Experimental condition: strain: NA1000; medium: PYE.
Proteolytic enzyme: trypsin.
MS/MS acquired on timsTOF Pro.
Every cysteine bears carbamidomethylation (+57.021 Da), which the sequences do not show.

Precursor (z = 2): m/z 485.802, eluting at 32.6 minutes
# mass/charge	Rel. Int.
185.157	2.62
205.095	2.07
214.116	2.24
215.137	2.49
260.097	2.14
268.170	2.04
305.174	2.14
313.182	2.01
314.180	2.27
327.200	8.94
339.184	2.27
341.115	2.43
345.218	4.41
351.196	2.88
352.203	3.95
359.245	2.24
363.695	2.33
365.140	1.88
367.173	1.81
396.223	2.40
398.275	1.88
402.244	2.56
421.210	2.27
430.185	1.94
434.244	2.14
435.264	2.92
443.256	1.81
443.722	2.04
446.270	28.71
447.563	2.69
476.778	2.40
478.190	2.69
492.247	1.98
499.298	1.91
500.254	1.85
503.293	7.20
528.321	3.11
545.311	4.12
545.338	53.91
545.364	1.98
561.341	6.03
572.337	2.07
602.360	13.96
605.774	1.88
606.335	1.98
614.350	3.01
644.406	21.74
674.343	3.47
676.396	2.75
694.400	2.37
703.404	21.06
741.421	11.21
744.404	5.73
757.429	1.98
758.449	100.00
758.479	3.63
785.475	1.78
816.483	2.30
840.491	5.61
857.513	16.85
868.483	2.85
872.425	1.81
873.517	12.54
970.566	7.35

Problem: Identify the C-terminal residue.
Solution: The residue is arginine (R).

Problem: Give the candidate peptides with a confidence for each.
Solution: LVNVVTLGR 0.99

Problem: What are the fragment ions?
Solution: 345.218 is y3, 446.270 is y4, 545.338 is y5, 644.406 is y6, 758.449 is y7, 857.513 is y8, 327.200 is b3, 741.421 is y7-17, 840.491 is y8-17, 214.116 is internal VN, 215.137 is internal TL

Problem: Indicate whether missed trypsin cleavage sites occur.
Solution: None present.

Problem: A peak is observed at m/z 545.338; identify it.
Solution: The peak at m/z 545.338 is assigned to y5, which represents the last 5 residues (VTLGR), charge 1+.

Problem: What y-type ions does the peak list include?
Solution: y3, y4, y5, y6, y7 and y8.

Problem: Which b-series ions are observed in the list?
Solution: b3.